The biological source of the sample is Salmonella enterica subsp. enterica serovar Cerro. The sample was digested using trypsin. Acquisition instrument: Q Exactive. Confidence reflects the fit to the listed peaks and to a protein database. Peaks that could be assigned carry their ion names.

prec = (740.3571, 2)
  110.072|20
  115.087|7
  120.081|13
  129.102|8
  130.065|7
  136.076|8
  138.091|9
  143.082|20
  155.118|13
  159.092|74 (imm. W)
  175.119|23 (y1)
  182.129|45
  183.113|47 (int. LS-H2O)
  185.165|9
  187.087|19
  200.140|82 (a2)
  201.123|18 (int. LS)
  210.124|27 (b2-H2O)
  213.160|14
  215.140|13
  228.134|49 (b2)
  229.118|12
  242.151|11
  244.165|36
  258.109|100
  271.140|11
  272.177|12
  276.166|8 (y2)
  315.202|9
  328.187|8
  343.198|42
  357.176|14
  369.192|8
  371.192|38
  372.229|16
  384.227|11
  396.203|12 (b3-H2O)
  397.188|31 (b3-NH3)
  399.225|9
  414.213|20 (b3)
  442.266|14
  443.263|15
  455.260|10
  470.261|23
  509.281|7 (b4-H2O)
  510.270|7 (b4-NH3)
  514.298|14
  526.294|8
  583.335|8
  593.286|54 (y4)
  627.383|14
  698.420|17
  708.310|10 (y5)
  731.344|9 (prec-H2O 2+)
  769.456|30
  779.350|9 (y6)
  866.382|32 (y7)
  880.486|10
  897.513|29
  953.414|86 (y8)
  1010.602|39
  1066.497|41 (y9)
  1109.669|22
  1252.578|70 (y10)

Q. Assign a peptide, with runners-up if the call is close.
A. QVWLSSADWMTR
Estimated probability: 0.99
Could also be: -
Looks chimeric with: AADIVLQAAIAAGAPK/2 at m/z 740.43, with b2 143.082, y2 244.165, b3 258.109, y3 315.202, b4 371.192, y5 443.263, b5 470.261, y6 514.298, y7 627.383, y8 698.420, y9 769.456, y10 897.513, y11 1010.602, y12 1109.669